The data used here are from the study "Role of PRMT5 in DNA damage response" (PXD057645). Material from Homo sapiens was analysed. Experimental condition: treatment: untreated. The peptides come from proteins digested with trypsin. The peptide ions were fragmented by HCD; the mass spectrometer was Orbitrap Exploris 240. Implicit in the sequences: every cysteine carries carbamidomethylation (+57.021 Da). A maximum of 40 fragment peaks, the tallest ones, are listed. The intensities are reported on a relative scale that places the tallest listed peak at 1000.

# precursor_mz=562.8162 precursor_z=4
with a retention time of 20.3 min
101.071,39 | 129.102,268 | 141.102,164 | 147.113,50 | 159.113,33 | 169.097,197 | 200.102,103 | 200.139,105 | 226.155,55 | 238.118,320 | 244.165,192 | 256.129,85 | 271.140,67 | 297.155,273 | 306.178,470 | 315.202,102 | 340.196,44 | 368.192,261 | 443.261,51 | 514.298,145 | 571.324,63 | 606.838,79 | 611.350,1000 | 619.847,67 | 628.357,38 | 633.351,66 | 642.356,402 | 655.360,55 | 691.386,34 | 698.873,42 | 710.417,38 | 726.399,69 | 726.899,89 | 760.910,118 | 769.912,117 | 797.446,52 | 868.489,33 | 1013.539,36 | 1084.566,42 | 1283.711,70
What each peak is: 147.11 (y1 +K); 244.17 (y2 +P); 315.20 (y3 +A); 443.26 (y4 +Q); 611.35 (y6 +PA); 306.18 (y6^2+); 710.42 (y7 +V); 797.45 (y8 +S); 868.49 (y9 +A); 200.14 (b2 +AK); 514.30 (b5 +AKD); 642.36 (b6 +Q); 571.32 (b11^2+); 606.84 (b12^2+ +A); 1283.71 (b13 +A); 726.40 (b15^2+ +PA); 769.91 (b16^2+ +S); 129.10 (y1-18); 226.16 (y2-18); 633.35 (b13-18^2+); 760.91 (b16-18^2+); 141.10 (int(AP-28)); 169.10 (int(AP)); 200.10 (int(AQ)); 238.12 (int(PAS-18)); 256.13 (int(PAS)); 271.14 (int(AQA)); 297.16 (int(PAQ)); 368.19 (int(PAQA)); 101.07 (immonium Q); 726.90 (b15^2+ 13C)
Match: AKAKDQTKAQAAAPASVPAQAPK
Estimated confidence: secure, 99%
Precursor mass error: +1.0 ppm; Matched intensity: 93%; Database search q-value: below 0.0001; Protein: Large ribosomal subunit protein eL29 (RPL29, P47914); Position in protein: 127-149; Species: Homo sapiens; Measured neutral mass: 2247.236 Da; Stretches of unproven order: A1-K2, A3-D5, T7-A11, P18-A19